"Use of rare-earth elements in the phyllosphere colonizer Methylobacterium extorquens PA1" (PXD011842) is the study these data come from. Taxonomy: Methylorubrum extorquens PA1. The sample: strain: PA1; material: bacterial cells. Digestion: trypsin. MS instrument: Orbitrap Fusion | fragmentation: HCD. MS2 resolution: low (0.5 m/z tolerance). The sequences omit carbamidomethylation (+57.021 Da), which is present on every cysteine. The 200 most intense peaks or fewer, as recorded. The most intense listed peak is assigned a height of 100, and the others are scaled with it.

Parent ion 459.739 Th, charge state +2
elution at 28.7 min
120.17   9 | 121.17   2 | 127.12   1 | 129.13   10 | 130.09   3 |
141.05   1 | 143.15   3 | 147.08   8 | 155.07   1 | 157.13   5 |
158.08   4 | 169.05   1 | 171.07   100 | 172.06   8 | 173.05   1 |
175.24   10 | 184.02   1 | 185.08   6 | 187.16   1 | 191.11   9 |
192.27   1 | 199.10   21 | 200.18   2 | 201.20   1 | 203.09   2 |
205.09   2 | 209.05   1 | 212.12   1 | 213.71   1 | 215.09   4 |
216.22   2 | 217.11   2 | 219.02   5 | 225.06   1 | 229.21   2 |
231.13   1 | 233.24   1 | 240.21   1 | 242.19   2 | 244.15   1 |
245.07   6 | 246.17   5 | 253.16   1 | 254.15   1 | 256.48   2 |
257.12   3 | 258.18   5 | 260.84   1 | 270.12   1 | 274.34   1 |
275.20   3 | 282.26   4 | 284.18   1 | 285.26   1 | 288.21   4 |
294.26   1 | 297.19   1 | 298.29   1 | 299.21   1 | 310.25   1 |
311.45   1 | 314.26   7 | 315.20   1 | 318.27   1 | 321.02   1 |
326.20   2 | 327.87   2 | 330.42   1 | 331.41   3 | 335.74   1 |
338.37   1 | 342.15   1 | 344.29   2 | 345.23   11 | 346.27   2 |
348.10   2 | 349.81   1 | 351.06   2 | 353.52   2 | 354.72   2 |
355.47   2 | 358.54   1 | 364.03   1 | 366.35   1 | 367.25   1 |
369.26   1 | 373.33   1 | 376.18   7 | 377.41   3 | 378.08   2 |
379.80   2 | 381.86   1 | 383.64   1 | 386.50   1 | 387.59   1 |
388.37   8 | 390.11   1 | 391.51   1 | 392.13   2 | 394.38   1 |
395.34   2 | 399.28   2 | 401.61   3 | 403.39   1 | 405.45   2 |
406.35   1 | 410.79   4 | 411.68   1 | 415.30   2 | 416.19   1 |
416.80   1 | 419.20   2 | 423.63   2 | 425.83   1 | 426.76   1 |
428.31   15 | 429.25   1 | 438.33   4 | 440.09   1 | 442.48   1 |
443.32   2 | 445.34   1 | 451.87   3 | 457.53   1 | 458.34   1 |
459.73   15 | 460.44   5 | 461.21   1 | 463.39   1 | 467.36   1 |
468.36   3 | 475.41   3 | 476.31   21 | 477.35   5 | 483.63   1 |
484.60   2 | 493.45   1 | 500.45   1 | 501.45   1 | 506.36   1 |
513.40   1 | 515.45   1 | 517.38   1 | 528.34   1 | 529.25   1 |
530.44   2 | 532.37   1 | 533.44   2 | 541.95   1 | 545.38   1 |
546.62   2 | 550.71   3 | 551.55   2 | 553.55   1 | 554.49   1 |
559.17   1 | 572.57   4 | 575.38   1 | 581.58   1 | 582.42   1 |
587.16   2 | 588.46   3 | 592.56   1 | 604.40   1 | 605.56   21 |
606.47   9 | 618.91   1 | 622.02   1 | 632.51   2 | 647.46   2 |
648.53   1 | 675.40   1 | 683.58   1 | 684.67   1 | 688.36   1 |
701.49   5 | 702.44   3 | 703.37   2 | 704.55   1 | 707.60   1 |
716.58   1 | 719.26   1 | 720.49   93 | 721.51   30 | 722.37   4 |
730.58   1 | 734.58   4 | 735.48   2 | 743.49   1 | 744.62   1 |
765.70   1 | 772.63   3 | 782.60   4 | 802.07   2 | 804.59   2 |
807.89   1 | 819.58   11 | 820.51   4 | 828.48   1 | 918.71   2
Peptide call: VVDEMVAR (0.99)
Elemental formula: C38H67N11O13S | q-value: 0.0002
Identified fragments:
175.24	y1
345.23	y3
476.31	y4
605.56	y5
720.49	y6
819.58	y7
199.10	b2
314.26	b3
443.32	b4
588.46	y5-NH3
171.07	a2
477.35	y4 M+1
606.47	y5 M+1
721.51	y6 M+1
820.51	y7 M+1